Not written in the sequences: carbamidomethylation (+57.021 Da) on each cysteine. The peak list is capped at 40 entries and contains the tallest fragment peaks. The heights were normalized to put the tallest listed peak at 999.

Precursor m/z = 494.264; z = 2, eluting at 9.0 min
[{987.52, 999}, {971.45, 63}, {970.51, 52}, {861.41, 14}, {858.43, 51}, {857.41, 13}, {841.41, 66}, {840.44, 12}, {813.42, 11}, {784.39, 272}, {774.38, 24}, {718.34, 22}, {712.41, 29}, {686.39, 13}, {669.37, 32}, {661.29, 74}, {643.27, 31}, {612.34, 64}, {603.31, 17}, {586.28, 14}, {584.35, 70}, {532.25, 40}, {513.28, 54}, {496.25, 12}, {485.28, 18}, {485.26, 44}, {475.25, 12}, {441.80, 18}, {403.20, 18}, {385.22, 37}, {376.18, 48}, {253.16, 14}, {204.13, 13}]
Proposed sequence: IRDQVGDGK
Certainty: 99%
Not ruled out: none close
Monoisotopic mass: 986.5145 Da
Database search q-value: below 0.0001
Order not fixed by the main ion series: I1-R2
Peak labels: p 987.52; b7 784.39; a5 584.35; b8 841.41; b5 612.34; b4 513.28; y4 376.18; p-H2O(2+) 485.26; b3 385.22; b6 669.37; y7 718.34; a4 485.28; y6 603.31; y6-NH3 586.28; b2-NH3 253.16; y2 204.13; y8-NH3 857.41; b4-NH3 496.25; y5 475.25; a8 813.42

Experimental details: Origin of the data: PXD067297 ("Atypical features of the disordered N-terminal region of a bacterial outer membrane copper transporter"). The material is from Caulobacter vibrioides NA1000. Conditions of this sample: strain: NA1000; medium: PYE. The digesting enzyme was trypsin. Acquired on timsTOF Pro.